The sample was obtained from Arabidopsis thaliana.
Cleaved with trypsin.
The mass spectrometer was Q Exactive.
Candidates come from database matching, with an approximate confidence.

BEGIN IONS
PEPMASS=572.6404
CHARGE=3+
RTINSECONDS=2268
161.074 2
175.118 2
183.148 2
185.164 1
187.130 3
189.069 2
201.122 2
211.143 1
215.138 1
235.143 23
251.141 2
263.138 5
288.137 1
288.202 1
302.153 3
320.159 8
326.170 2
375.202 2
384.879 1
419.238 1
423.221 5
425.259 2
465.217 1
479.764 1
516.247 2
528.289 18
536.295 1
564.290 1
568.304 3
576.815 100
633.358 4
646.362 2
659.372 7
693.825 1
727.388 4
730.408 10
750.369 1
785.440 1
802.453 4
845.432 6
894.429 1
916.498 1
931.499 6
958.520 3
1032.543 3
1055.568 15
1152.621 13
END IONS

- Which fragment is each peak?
  161.074 is int GM-28 | 175.118 is y1 | 183.148 is int LP-28 | 189.069 is int GM | 211.143 is int LP | 235.143 is a2 | 263.138 is b2 | 288.137 is int VGM | 288.202 is y2 | 302.153 is b3-18 | 320.159 is b3 | 326.170 is int PLD | 423.221 is y7(2+) | 425.259 is y3 | 479.764 is y8(2+) | 528.289 is y9(2+) | 568.304 is y10-17(2+) | 576.815 is y10(2+) | 633.358 is y11(2+) | 659.372 is y5 | 727.388 is y13(2+) | 730.408 is y6 | 845.432 is y7 | 958.520 is y8 | 1055.568 is y9 | 1152.621 is y10

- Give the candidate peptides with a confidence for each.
  YVGMLPPLDAPHHLR
P(correct): 99%

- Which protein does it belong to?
  (thale cress) hypothetical protein (AT9943_LOCUS19557, A0A7G2FF39), residues 224 to 238 (other genes whose proteins hold it: 4).